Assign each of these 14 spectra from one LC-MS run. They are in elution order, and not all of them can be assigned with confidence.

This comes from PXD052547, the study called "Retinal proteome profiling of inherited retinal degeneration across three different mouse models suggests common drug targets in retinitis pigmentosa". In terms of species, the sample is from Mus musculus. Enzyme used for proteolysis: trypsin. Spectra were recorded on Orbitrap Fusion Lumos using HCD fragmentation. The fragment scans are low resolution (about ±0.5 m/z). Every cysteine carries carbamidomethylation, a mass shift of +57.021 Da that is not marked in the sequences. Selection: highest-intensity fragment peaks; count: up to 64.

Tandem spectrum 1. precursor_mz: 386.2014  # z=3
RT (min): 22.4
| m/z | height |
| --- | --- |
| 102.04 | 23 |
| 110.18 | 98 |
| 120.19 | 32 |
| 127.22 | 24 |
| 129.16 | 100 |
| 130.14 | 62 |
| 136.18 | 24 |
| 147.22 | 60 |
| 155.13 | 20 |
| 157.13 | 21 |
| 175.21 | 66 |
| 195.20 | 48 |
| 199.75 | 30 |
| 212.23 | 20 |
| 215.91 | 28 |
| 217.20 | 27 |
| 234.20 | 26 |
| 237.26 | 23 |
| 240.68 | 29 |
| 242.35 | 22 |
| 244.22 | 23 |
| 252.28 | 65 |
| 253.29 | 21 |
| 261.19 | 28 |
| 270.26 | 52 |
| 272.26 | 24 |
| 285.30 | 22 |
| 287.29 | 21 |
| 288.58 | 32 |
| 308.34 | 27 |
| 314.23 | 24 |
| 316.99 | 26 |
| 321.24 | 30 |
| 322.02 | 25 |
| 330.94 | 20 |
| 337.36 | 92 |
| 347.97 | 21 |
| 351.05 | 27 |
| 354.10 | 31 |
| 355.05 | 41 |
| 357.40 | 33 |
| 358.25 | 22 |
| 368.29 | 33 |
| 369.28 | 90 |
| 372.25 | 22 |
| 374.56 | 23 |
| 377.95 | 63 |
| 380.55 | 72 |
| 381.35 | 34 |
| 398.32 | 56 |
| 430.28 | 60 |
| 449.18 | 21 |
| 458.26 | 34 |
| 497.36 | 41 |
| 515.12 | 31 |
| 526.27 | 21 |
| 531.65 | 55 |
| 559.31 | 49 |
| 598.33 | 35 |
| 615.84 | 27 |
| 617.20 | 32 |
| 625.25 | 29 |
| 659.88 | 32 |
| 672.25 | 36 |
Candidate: RLCETVHNK
Estimated confidence: very high, 99%
Formula: C47H81N17O15S; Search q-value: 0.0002; Source protein: Wings apart-like protein homolog (Wapl, Q65Z40); Organism: Mus musculus
Peak labels: 110.18: imm H; 129.16: a1 or y1-H2O; 147.22: y1; 199.75: y3(2+); 215.91: b3(2+); 242.35: a2; 244.22: y2-NH3; 252.28: b2-H2O; 261.19: y2; 270.26: b2; 330.94: b5(2+); 398.32: y3; 430.28: b3; 497.36: y4; 559.31: b4; 598.33: y5

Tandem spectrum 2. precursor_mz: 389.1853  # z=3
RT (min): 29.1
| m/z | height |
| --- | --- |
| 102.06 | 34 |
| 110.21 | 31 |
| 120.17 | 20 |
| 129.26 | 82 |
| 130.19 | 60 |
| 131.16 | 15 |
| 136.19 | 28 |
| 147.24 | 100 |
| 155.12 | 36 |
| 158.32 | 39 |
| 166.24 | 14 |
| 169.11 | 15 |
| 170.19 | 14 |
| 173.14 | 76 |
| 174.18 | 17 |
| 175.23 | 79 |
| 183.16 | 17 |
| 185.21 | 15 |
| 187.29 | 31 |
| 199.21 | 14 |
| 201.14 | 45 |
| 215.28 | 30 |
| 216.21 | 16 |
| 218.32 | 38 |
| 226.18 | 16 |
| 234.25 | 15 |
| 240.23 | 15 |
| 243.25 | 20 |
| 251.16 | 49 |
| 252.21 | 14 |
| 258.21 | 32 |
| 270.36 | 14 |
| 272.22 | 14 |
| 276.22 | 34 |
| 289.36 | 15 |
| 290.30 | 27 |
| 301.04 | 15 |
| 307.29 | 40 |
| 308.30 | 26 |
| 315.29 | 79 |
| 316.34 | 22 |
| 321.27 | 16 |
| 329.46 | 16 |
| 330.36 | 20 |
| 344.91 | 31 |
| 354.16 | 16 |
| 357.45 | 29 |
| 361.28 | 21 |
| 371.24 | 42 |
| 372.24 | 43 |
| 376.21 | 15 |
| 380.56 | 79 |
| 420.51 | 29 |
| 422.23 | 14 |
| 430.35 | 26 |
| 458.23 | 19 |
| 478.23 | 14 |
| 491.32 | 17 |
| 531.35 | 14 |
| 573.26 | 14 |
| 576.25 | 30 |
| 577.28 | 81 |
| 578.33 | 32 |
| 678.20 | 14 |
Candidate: DYKAEEDPAK
Estimated confidence: moderate, 80%
Not ruled out: anything else - very low, 20%
Peak labels: 129.26: y1-H2O; 136.19: imm Y; 147.24: y1; 218.32: y2; 251.16: a2; 315.29: y3; 344.91: y6(2+); 380.56: y7(2+); 430.35: y4; 478.23: b4

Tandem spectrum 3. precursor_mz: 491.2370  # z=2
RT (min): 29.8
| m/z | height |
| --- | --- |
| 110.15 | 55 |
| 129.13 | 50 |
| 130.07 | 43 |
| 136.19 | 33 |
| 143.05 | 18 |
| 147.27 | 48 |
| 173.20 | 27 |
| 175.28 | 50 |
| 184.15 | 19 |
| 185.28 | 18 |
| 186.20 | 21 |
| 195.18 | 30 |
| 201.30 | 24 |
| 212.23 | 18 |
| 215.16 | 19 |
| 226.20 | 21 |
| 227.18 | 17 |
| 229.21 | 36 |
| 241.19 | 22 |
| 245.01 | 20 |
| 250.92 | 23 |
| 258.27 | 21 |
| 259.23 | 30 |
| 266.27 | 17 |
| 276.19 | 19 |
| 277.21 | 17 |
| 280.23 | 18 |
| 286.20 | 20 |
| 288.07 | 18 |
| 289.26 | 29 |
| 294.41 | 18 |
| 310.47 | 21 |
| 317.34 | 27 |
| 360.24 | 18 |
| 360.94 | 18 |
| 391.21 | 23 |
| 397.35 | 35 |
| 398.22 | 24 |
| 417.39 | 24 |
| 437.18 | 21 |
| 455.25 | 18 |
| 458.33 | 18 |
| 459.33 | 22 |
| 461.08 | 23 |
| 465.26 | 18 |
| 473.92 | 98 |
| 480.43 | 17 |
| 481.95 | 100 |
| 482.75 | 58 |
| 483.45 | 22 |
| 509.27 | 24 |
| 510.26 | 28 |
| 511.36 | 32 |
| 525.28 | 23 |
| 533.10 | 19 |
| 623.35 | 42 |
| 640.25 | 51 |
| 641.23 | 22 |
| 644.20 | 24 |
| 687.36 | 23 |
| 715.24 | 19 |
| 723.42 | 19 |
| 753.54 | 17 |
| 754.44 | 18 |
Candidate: NNIDQSYK
Estimated confidence: high, 95%
Formula: C41H64N12O16; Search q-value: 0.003; Source protein: Dehydrogenase/reductase SDR family member 7 (Dhrs7, Q9CXR1); Organism: Mus musculus
Peak labels: 129.13: y1-H2O; 136.19: imm Y; 147.27: y1; 201.30: a2; 212.23: b2-NH3; 229.21: b2; 310.47: y2; 397.35: y3; 481.95: p-H2O(2+); 525.28: y4; 640.25: y5; 641.23: y5 M+1; 753.54: y6

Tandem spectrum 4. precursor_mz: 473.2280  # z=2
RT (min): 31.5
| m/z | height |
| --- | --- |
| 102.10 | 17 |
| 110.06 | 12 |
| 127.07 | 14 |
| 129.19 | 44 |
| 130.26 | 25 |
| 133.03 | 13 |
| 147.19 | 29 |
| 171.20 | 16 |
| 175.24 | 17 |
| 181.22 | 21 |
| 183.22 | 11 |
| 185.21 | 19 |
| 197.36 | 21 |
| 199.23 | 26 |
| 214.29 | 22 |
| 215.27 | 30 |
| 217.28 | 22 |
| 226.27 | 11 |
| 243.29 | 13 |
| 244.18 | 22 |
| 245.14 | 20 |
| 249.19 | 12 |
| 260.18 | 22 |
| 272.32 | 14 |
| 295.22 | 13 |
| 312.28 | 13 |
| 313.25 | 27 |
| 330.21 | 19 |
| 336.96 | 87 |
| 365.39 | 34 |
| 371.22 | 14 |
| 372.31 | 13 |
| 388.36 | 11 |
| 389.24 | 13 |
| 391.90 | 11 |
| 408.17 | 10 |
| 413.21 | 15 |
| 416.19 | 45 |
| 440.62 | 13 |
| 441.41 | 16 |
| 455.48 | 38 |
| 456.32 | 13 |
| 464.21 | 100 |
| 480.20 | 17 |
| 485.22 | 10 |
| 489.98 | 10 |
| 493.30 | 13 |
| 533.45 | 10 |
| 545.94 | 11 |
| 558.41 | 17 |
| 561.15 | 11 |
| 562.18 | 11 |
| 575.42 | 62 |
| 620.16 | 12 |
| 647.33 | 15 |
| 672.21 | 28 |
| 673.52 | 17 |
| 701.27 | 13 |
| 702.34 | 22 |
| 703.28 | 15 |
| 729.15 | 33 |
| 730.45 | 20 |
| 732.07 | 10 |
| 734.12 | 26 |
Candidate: ESGPGEELK
Estimated confidence: very high, 99%
Formula: C39H64N10O17; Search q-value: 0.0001; Source protein: BBSome complex member BBS7 (Bbs7, Q8K2G4); Organism: Mus musculus
Peak labels: 102.10: a1; 129.19: y1-H2O; 147.19: y1; 199.23: b2-H2O; 217.28: b2; 260.18: y2; 336.96: y6(2+); 365.39: y7(2+); 371.22: b4; 389.24: y3; 464.21: p-H2O(2+); 575.42: y5; 672.21: y6; 729.15: y7

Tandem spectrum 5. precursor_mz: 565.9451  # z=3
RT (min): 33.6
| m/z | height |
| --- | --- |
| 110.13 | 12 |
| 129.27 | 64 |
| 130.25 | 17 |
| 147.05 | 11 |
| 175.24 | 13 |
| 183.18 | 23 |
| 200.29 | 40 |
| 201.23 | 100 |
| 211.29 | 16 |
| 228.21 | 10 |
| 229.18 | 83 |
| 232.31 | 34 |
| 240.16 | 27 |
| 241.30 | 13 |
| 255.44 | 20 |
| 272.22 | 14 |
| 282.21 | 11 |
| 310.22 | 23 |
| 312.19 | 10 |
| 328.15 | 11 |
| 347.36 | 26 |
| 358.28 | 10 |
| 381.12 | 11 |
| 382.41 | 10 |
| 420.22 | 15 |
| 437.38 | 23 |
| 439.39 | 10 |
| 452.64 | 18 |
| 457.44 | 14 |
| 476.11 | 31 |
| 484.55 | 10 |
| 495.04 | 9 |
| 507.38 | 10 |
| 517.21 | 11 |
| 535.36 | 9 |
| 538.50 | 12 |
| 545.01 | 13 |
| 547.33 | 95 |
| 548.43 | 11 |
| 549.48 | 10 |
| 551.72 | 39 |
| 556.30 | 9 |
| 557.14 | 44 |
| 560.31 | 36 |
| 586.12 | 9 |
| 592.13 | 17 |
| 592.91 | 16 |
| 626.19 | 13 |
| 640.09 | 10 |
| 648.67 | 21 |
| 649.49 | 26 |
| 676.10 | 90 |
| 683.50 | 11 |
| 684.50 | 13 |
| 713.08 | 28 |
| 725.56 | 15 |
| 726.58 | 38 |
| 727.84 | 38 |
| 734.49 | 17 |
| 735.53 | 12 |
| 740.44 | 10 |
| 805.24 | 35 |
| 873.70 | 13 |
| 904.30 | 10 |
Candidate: unidentified

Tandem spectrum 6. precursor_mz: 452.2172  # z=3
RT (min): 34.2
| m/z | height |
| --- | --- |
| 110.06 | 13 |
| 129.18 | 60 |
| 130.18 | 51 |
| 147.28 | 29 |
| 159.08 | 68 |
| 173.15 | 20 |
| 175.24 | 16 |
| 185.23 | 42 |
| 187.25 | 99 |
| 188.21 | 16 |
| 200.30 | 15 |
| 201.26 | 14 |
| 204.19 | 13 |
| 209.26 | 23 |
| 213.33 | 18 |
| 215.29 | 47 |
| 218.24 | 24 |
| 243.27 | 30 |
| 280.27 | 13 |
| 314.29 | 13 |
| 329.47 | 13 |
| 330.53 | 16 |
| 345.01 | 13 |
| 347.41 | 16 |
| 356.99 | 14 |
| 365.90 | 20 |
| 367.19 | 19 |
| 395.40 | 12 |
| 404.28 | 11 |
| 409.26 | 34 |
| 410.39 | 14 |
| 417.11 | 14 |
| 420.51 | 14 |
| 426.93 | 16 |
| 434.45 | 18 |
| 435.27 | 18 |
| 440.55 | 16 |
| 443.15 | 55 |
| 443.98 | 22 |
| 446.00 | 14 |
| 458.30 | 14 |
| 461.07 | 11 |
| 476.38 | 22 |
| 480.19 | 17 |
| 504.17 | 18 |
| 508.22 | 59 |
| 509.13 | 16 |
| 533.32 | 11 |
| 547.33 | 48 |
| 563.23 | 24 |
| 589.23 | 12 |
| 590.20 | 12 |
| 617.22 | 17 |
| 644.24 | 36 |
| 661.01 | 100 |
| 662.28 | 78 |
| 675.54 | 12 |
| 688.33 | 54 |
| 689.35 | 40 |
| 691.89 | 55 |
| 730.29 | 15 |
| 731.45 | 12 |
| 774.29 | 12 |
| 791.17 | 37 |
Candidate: AHAEVWNAEEAK
Estimated confidence: very high, 99%
Formula: C59H87N17O20; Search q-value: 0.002; Source protein: Aryl-hydrocarbon-interacting protein-like 1 (Aipl1, Q924K1); Organism: Mus musculus
Peak labels: 110.06: imm H; 129.18: y1-H2O; 147.28: y1; 159.08: imm W; 209.26: b2; 218.24: y2; 280.27: b3; 347.41: y3; 409.26: b4; 440.55: b8(2+); 458.30: y4-H2O; 476.38: y4; 508.22: b5; 509.13: b5 M+1; 547.33: y5

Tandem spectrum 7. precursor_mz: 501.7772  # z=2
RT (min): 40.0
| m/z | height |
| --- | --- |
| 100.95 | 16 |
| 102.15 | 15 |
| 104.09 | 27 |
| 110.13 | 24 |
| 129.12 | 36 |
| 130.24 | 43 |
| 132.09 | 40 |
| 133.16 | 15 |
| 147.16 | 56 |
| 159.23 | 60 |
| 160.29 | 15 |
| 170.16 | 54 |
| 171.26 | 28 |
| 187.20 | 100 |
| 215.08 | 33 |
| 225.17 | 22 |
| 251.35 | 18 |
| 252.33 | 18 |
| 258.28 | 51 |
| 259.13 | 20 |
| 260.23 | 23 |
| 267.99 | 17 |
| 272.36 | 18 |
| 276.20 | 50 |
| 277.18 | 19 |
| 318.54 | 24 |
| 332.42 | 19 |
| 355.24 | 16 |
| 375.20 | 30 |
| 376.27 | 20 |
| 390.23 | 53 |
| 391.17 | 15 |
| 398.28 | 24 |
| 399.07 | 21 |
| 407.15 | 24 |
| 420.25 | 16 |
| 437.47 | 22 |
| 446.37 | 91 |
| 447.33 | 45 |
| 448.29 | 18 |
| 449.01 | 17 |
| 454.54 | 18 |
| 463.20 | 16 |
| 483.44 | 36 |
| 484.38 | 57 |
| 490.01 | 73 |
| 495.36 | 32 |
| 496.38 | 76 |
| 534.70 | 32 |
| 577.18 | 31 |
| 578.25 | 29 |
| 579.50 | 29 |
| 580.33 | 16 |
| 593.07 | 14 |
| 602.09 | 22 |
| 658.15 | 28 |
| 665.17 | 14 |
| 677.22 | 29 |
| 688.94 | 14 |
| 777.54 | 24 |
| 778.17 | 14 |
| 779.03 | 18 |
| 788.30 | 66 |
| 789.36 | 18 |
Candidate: unidentified

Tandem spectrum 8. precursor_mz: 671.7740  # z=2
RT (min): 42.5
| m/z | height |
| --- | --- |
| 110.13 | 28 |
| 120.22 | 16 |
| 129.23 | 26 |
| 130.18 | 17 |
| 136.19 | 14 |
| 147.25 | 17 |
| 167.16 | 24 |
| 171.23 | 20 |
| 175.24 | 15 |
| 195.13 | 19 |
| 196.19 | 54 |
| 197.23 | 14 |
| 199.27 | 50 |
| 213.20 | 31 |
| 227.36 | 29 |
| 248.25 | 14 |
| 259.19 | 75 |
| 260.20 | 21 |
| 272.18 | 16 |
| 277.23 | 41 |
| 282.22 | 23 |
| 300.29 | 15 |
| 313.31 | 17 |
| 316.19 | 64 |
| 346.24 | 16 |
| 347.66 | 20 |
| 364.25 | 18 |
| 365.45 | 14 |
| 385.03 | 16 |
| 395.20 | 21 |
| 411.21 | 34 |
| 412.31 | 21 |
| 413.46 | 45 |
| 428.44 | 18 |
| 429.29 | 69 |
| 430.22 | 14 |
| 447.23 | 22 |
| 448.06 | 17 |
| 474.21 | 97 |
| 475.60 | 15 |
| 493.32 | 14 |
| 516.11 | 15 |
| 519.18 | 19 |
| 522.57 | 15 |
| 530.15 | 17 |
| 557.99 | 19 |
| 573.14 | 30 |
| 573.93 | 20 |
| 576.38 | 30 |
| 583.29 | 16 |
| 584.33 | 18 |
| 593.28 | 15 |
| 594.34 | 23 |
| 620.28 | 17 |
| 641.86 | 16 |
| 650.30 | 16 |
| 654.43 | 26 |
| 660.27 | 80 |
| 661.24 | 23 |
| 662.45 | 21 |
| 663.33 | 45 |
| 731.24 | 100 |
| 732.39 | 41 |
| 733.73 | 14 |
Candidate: EM(ox)STFASVGTHC
Estimated confidence: very high, 99%
Formula: C54H83N15O21S2; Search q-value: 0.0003; Source protein: Prosaposin receptor GPR37 (Gpr37, Q9QY42); Organism: Mus musculus
Peak labels: 110.13: imm H; 120.22: imm F; 259.19: b2-H2O; 277.23: b2; 316.19: y2; 346.24: b3-H2O; 364.25: b3; 447.23: b4-H2O; 474.21: y4; 573.14: y5; 584.33: a5; 594.34: b5-H2O; 660.27: y6; 661.24: y6 M+1; 731.24: y7; 732.39: y7 M+1

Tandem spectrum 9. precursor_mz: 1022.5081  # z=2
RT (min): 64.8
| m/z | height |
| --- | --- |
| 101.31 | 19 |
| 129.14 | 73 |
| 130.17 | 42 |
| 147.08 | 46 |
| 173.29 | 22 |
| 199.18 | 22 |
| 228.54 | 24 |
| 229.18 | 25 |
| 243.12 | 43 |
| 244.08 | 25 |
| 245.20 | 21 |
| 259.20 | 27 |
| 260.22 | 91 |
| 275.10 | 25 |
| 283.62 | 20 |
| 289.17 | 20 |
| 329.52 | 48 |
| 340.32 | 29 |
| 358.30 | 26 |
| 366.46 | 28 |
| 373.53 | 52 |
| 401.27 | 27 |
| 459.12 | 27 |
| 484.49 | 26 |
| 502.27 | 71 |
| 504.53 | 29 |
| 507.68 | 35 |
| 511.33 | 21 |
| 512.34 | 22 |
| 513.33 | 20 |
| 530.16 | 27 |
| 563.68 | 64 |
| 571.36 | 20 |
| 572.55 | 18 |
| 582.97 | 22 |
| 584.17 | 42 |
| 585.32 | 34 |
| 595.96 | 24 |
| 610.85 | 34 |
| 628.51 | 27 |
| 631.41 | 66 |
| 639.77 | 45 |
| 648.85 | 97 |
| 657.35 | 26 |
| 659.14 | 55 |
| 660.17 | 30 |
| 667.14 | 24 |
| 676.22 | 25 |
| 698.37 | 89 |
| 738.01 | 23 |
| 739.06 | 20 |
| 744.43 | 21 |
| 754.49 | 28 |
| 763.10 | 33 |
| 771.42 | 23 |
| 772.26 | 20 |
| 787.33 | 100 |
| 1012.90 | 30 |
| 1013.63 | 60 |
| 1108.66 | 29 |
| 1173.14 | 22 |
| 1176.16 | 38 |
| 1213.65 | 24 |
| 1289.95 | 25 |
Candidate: ERDEEQPELSTVEELIK
Estimated confidence: very high, 99%
Formula: C86H142N22O35; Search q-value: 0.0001
Peak labels: 129.14: y1-H2O; 147.08: y1; 260.22: y2; 373.53: y3; 401.27: b3; 502.27: y4; 512.34: b4-H2O; 530.16: b4; 631.41: y5; 659.14: b5; 660.17: b5 M+1; 787.33: b6; 1013.63: p-H2O(2+); 1213.65: b10

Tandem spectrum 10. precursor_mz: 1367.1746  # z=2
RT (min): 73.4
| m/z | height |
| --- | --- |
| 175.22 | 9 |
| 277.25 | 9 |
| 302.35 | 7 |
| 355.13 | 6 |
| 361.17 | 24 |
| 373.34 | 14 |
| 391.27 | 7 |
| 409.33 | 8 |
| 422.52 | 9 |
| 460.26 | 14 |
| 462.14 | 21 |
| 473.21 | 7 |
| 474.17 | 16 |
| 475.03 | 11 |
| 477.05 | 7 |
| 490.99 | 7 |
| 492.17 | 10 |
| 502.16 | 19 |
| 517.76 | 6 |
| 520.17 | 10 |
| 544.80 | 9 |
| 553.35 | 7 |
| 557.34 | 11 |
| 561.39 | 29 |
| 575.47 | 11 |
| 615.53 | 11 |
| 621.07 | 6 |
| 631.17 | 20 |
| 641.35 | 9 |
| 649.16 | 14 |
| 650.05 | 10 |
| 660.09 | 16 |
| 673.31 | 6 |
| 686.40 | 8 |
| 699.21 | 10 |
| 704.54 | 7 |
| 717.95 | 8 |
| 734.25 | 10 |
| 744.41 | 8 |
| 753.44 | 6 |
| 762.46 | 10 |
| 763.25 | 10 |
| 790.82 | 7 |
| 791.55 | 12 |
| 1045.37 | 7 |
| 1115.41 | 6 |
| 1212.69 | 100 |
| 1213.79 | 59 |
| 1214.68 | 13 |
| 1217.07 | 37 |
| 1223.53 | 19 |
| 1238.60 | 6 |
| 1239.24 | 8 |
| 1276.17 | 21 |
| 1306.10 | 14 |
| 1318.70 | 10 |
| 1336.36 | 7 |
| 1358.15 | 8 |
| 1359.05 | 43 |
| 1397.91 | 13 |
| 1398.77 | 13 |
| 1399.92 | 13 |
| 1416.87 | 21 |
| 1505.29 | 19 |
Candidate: EGDAFELTCEAIGKPQPVMVTWVR
Estimated confidence: very high, 99%
Formula: C121H189N31O37S2; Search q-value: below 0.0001; Source protein: Cell adhesion molecule 1 (Cadm1, Q8R5M8); Organism: Mus musculus
Peak labels: 175.22: y1; 302.35: b3; 355.13: b4-H2O; 373.34: b4; 460.26: y3; 492.17: a5; 502.16: b5-H2O; 520.17: b5; 561.39: y4; 631.17: b6-H2O; 649.16: b6; 734.25: a7; 744.41: b7-H2O; 762.46: b7; 791.55: y6; 1115.41: y9; 1212.69: y10; 1213.79: y10 M+1; 1217.07: y21(2+); 1223.53: b11; 1318.70: b12-H2O; 1358.15: p-H2O(2+); 1359.05: p-NH3(2+); 1397.91: y12; 1398.77: y12 M+1

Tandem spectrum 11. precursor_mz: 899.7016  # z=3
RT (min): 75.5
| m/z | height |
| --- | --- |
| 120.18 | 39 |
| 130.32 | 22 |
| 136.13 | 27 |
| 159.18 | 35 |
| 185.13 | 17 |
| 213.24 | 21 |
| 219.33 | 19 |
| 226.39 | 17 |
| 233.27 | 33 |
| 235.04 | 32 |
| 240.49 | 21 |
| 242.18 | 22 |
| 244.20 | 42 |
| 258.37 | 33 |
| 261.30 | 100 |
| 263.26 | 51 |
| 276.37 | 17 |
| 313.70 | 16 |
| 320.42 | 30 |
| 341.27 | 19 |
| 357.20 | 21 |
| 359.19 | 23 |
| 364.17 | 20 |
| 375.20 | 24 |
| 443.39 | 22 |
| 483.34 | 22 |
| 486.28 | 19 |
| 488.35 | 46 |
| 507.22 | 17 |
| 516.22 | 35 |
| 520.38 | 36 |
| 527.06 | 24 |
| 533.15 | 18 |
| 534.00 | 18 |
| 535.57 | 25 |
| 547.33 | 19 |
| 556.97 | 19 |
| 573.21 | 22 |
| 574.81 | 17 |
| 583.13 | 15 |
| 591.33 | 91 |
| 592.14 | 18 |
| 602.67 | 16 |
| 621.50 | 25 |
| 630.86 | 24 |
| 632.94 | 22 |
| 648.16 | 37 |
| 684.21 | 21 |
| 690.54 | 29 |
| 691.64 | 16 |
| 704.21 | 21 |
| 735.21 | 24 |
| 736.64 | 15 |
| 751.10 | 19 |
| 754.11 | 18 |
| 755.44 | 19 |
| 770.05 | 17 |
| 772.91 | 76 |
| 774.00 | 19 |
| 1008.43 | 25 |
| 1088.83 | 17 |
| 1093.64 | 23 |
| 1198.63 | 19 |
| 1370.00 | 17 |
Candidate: DFGWDPCFQPDGYEQTYAEM(ox)PK
Estimated confidence: high, 90%
Formula: C121H161N27O40S2; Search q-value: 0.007; Source protein: Inosine triphosphate pyrophosphatase (Itpa, Q9D892); Organism: Mus musculus
Peak labels: 120.18: imm F; 136.13: imm Y; 159.18: imm W; 235.04: a2; 244.20: y2; 263.26: b2; 320.42: b3; 488.35: b4-H2O; 520.38: y4; 556.97: y9(2+); 591.33: y5; 592.14: y5 M+1; 621.50: b5; 772.91: y13(2+)

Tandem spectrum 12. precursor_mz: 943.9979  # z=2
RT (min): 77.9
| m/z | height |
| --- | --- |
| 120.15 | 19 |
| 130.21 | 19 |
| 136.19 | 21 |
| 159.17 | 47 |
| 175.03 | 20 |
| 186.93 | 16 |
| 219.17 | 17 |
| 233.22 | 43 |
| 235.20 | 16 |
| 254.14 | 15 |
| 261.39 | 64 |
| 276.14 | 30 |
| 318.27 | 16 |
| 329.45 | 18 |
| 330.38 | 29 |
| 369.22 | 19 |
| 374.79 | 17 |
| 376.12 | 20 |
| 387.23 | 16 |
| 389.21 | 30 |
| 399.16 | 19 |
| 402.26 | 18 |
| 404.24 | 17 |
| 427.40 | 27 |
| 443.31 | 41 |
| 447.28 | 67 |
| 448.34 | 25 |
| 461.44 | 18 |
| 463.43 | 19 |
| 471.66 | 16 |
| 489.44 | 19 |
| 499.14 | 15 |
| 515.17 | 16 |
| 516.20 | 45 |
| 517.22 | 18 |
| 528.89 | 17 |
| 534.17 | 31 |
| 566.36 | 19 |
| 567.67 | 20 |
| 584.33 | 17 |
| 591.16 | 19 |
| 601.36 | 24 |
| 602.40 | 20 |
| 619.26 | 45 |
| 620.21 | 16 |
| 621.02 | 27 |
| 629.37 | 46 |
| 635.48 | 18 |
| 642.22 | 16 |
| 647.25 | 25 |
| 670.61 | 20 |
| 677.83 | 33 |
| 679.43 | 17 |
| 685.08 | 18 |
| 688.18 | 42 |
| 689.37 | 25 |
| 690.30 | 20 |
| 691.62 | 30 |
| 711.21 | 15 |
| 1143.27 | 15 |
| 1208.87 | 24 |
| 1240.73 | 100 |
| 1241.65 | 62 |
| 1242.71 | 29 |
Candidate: FLWSLPVAPAACEALNK
Estimated confidence: high, 90%
Formula: C88H135N21O23S; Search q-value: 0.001; Source protein: Homeobox protein SIX6 (Six6, Q9QZ28); Organism: Mus musculus
Peak labels: 130.21: y1-NH3; 159.17: imm W; 233.22: a2; 261.39: y2 or b2; 427.40: y4-H2O; 447.28: b3; 448.34: b3 M+1; 516.20: b4-H2O; 517.22: b4-H2O M+1; 534.17: b4; 621.02: y12(2+); 629.37: b5-H2O; 647.25: b5; 677.83: y13(2+); 1240.73: y12; 1241.65: y12 M+1

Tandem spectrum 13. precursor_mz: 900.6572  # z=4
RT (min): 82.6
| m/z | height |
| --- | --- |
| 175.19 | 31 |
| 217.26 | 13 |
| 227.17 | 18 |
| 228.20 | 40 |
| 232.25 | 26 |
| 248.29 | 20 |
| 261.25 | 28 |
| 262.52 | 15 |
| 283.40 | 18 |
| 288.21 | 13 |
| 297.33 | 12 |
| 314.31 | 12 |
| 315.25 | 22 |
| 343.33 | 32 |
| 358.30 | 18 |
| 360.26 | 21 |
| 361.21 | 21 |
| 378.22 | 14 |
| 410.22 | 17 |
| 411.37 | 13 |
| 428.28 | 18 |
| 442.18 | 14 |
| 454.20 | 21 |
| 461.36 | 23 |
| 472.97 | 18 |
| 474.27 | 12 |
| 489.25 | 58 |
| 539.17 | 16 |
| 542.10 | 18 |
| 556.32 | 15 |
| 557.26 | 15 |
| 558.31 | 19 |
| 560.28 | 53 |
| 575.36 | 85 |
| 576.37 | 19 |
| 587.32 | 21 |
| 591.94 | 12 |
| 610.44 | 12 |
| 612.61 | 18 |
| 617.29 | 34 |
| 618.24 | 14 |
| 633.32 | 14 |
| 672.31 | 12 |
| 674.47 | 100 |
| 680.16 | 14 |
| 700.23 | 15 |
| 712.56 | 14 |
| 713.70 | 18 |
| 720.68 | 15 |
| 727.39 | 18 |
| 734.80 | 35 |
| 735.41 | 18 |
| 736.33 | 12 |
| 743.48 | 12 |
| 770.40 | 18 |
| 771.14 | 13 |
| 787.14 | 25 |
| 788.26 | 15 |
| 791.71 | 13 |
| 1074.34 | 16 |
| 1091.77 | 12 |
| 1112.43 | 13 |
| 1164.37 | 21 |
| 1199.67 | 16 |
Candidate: CSLQAGPGQNPESQGGPAPEMDNLMDMLVNTQGR
Estimated confidence: high, 90%
Formula: C145H235N45O54S4; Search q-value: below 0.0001; Source protein: Purkinje cell protein 2 (Pcp2, P12660); Organism: Mus musculus
Peak labels: 175.19: y1; 232.25: y2; 288.21: y5(2+); 360.26: y3; 361.21: b3; 461.36: y4; 489.25: b4; 558.31: y5-NH3; 560.28: b5; 575.36: y5; 576.37: y5 M+1; 617.29: b6; 618.24: b6 M+1; 674.47: y6

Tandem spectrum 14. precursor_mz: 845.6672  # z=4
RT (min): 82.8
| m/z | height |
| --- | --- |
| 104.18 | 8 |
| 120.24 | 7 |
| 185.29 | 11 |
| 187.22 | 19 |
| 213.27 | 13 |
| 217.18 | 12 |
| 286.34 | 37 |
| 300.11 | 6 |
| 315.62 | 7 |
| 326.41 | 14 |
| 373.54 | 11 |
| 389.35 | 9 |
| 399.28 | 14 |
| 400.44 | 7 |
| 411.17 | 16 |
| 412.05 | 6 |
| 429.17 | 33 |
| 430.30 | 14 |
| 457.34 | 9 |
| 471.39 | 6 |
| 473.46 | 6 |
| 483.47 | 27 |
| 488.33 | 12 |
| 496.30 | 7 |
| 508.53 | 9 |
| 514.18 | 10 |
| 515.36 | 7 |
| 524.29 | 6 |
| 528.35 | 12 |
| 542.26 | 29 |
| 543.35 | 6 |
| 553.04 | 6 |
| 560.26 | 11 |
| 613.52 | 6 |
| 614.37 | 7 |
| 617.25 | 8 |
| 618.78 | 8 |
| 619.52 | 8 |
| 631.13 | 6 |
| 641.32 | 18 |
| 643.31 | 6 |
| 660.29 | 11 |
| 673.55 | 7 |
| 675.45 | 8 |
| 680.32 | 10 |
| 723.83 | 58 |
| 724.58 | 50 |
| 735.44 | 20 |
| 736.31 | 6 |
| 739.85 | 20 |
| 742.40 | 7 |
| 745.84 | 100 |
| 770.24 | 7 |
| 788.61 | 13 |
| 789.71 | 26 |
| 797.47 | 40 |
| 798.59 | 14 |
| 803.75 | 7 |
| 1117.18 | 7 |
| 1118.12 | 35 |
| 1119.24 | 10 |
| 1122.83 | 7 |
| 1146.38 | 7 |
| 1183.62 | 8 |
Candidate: DAVLEDCLVMPDSEIVFPLDMGVVGHVAHSK
Estimated confidence: high, 90%
Formula: C148H235N37O47S3; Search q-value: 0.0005; Source protein: Rod cGMP-specific 3',5'-cyclic phosphodiesterase subunit alpha (Pde6a, P27664); Organism: Mus musculus
Peak labels: 104.18: imm M; 120.24: imm F; 187.22: b2; 217.18: y2-NH3; 286.34: b3; 399.28: b4; 508.53: b9(2+); 524.29: y5-NH3; 528.35: b5; 643.31: b6; 675.45: y13(2+); 735.44: y7; 736.31: y7 M+1; 745.84: y21(3+); 788.61: y15-H2O(2+); 797.47: y15(2+)